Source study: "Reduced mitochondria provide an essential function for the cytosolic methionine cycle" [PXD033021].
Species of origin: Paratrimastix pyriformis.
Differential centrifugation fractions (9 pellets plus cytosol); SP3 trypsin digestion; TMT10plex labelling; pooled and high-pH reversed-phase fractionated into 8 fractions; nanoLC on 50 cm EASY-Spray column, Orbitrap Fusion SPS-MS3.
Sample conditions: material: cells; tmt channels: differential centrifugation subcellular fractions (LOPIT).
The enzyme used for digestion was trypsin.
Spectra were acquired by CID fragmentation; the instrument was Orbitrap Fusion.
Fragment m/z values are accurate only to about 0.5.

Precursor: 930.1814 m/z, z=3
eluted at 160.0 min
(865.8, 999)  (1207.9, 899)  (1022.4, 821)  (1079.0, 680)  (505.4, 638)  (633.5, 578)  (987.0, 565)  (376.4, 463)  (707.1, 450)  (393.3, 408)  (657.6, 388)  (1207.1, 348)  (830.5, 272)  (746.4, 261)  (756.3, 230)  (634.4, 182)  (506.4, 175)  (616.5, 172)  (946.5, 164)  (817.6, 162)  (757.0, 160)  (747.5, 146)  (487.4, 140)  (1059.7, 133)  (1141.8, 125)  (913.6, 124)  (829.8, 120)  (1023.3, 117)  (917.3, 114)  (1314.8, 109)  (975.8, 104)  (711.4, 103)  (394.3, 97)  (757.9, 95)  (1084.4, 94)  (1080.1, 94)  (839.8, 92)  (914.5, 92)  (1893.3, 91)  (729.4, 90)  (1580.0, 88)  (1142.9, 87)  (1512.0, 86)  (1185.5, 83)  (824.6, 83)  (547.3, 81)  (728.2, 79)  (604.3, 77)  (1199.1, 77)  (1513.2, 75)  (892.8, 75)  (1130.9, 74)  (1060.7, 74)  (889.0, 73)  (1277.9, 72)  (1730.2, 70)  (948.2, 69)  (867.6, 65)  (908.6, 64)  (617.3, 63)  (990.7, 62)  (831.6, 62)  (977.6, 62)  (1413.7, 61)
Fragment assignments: 376.4 -> y1, 505.4 -> y2, 633.5 -> y3, 746.4 -> y4, 817.6 -> y5, 946.5 -> y6, 1059.7 -> y7, 1130.9 -> y8, 1277.9 -> y9, 393.3 -> b1, 547.3 -> b3, 913.6 -> b7, 657.6 -> b11++, 707.1 -> b12++, 1512.0 -> b13, 756.3 -> b13++, 865.8 -> b15++, 987.0 -> b17++, 1022.4 -> b18++, 1079.0 -> b19++, 1207.1 -> b21++, 487.4 -> y2-H2O, 824.6 -> b6-H2O, 977.6 -> b17-H2O++, 616.5 -> a4 or y3-NH3, 729.4 -> y4-NH3 or y11-H2O++, 829.8 -> b14++ or y13-NH3++, 394.3 -> b1 iso1, 506.4 -> y2 iso1, 634.4 -> y3 iso1, 747.5 -> y4 iso1, 914.5 -> b7 iso1, 1060.7 -> y7 iso1
Best candidate: (+229.16)-YPGPPTANSQAVVFALEALQEK(+229.16), firm, 99%
Mods: a TMT 6/10/11-plex tag on the N-terminus and a TMT 6/10/11-plex tag on K22
Chemical formula: C122[13C]8H204N28[15N]2O37
Theoretical neutral mass: 2787.5213 Da
Mass error: +0.4 ppm
Intensity explained: 71%
Bond coverage: 14 of 21
Source protein: Cep57 centrosome localisation domain-containing protein (PAPYR_2773, A0ABQ8UQZ1)
Location: 10-31